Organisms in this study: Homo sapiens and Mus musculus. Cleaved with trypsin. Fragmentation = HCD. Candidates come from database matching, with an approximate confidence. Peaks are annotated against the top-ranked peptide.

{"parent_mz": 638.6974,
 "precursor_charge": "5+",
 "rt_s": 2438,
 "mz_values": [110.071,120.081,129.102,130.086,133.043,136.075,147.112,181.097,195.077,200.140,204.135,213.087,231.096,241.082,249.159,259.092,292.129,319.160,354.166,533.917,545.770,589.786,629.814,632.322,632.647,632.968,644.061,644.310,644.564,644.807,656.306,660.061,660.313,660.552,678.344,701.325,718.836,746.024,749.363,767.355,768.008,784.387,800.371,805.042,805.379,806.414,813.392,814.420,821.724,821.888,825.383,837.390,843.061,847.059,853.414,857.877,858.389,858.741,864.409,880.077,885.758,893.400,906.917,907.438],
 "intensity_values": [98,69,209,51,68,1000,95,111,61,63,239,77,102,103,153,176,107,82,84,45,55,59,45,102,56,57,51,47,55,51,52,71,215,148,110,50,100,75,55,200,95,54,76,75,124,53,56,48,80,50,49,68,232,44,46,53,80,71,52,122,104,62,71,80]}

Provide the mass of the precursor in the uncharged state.
Applying (m/z − 1.00728) × 5 yields 3188.451 Da.

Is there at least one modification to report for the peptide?
Yes, modified as follows: carbamidomethylation on C15 and oxidation on M19.

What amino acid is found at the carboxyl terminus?
Lysine, K.

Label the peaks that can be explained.
m/z 147.112: y1 +K
m/z 204.135: y2 +G
m/z 319.160: y3 +D
m/z 678.344: y6 +PYV
m/z 545.770: y9++ +HM[Oxidation]K
m/z 718.836: y12++ +C[Carbamidomethyl]VS
m/z 800.371: y13++ +Y
m/z 533.917: y13+++
m/z 857.877: y14++ +D
m/z 893.400: y15++ +A
m/z 767.355: y19+++
m/z 805.042: y20+++ +L
m/z 843.061: y21+++ +N
m/z 885.758: y22+++ +Q
m/z 259.092: b2 +EE
m/z 129.102: y1-H2O
m/z 130.086: y1-NH3
m/z 241.082: b2-H2O
m/z 354.166: b3-H2O
m/z 629.814: b10-H2O++
m/z 231.096: a2
m/z 292.129: int. YQ
m/z 110.071: immonium H
m/z 133.043: immonium C(cam)
m/z 136.075: immonium Y
m/z 805.379: y20+++ 13C

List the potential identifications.
EELYQNLTREQADYC[Carbamidomethyl]VSHM[Oxidation]KPYVDGK
Confidence: 0.99

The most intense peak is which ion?
The m/z 136.075 peak is immonium Y, meaning the immonium ion of tyrosine.

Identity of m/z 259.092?
The signal at m/z 259.092 corresponds to b2, namely the first 2 residues (EE), charge 1+.

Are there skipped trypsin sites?
After R9; 1 in total.